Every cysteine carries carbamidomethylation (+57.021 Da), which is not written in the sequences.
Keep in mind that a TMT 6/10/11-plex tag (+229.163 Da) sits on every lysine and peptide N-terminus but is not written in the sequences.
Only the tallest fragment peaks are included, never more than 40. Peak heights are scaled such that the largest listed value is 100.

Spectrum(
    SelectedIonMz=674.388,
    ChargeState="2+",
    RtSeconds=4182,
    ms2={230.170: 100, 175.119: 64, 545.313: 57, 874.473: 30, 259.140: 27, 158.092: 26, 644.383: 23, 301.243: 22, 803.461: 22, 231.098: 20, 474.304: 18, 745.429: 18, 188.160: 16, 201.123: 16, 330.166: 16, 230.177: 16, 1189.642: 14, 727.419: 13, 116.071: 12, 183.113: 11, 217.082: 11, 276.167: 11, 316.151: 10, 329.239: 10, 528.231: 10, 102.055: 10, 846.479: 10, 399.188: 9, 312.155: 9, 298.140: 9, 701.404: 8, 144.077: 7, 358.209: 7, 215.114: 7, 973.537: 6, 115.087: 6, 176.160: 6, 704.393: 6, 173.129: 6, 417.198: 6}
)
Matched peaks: y1 = 175.119, y2 = 276.167, y4 = 474.304, y6 = 704.393, y7 = 803.461, b1 = 329.239, b3 = 545.313, b4 = 644.383, b5 = 745.429, b6 = 874.473, b7 = 973.537, y1-NH3 = 158.092, y2-NH3 = 259.140, y3-NH3 = 358.209, b5-H2O = 727.419, a1 = 301.243, a6 = 846.479, int VT-CO = 173.129, int VT-H2O = 183.113, int VT = 201.123, int TD = 217.082, int TE = 231.098, int TDV-H2O = 298.140, int VTE-H2O = 312.155, int TDV = 316.151, int VTE = 330.166, int TDVT = 417.198, immonium E = 102.055, whole tag = 230.170
Assignment: VTDVTEVVTR 0.99
Mods: only the fixed ones
Chemical formula: C55[13C]4H103N14[15N]O20
Theoretical neutral mass: 1346.7608 Da
Matched intensity: 84%
Protein match: ATP-dependent RNA helicase DHX8 (pea, A1Z9L3)
Protein positions: 326-335
Taxon: Drosophila melanogaster
Precursor neutral mass: 1346.761 Da

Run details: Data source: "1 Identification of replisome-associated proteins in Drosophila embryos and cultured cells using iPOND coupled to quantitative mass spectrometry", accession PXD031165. The biological material was derived from Drosophila melanogaster. Recorded for this sample: material: whole embryos; time: 3-5 h after egg laying (post-MZT); extract: iPOND streptavidin pull-down of EdU-labelled nascent chromatin; multiplexed conditions: EdU pulse and thymidine chase replicates. Cleaved with trypsin. Acquired with HCD fragmentation.